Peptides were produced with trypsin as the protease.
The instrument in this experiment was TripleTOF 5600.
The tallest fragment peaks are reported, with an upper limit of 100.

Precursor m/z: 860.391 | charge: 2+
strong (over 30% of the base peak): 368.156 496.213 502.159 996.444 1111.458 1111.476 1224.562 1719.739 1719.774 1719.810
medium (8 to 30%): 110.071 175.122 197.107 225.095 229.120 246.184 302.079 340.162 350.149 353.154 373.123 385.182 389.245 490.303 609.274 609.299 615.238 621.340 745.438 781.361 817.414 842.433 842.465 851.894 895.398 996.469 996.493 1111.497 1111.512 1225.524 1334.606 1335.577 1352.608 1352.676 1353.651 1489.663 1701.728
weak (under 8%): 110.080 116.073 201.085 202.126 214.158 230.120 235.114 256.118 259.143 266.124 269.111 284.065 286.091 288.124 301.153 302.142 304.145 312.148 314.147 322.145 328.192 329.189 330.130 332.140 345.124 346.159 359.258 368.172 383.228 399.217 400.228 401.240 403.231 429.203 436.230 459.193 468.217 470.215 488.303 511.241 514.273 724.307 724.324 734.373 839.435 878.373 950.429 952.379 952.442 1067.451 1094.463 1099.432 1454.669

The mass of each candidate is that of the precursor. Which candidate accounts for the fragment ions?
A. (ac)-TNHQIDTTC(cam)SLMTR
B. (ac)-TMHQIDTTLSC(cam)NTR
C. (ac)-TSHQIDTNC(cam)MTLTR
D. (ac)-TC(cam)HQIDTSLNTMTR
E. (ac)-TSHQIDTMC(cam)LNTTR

Final answer: C, (ac)-TSHQIDTNC(cam)MTLTR. Compare the matched b and y ions: 1 for A, 2 for B, 17 for C, 1 for D and 11 for E.

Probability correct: 99%
Annotated peaks: 110.071: imm. H, 116.073: a1, 175.122: y1, 259.143: y2-NH3, 340.162: a3, 350.149: b3-H2O, 353.154: internal SHQ, 368.156: b3, 389.245: y3, 468.217: a4, 470.215: b8 2+, 490.303: y4, 496.213: b4, 609.299: b5, 621.340: y5, 724.324: b6, 781.361: y6, 851.894: parent-NH3 2+, 878.373: y7-NH3, 895.398: y7, 996.469: y8, 1094.463: y9-NH3, 1099.432: b9, 1111.497: y9, 1224.562: y10, 1334.606: y11-H2O, 1335.577: y11-NH3, 1352.608: y11, 1489.663: y12, 1719.774: parent